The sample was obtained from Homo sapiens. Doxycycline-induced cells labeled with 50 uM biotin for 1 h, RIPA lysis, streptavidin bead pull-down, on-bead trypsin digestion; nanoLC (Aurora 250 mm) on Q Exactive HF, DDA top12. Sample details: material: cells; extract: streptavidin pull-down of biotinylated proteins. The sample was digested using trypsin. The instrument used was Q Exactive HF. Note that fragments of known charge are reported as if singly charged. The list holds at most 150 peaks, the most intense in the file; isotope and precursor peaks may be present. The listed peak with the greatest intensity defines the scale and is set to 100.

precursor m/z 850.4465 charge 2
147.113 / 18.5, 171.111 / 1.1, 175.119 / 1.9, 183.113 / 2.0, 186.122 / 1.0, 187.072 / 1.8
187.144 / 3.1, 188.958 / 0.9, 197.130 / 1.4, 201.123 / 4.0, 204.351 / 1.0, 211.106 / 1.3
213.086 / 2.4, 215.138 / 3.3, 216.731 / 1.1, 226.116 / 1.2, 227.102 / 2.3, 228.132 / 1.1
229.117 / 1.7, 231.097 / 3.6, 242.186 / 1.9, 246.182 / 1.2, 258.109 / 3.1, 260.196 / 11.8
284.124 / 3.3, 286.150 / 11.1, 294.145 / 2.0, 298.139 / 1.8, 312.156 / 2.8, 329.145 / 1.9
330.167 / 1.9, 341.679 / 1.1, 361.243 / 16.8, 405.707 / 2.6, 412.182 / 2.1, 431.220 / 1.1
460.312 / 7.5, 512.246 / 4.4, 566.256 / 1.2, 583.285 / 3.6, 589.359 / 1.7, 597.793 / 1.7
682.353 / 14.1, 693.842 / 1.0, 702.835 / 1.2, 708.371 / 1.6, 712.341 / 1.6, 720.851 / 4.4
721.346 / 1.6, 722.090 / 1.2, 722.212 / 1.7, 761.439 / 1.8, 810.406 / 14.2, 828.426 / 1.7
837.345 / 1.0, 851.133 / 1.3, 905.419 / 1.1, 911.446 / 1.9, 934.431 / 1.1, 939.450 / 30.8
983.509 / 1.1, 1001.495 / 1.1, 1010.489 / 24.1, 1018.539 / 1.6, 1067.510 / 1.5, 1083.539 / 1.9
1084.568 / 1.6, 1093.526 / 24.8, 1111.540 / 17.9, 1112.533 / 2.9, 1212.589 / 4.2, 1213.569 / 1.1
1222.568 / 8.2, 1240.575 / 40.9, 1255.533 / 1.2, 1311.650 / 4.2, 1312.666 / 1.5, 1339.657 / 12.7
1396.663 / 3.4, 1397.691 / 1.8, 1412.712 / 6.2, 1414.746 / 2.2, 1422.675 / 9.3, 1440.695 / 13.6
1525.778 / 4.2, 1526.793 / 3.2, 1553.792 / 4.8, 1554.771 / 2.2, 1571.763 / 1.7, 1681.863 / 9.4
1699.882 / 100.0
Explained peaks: y1 = 147.113; y2-H2O = 242.186; y2 = 260.196; PEG internal = 284.124; TVE-H2O internal = 312.156; TVE internal = 330.167; b8-H2O++ = 405.707; y5 = 589.359; b12-H2O++ = 597.793; b7-NH3 = 682.353; b14-NH3++ = 712.341; b14++ = 720.851; b14++ iso1 = 721.346; b8-H2O = 810.406; b8 = 828.426; y9-H2O = 983.509; a11 = 1083.539; b11-H2O = 1093.526; b11 = 1111.540; b12 = 1212.589; b13 = 1311.650; b14-H2O = 1422.675; b14 = 1440.695; a15 = 1525.778; a15 iso1 = 1526.793; b15 = 1553.792; parent = 1699.882
Assignment: ESRGGVLEPEGTVEIK (strong)
Mods: none; Share of listed intensity explained: 51%; Backbone bonds with an ion: 6 of 15; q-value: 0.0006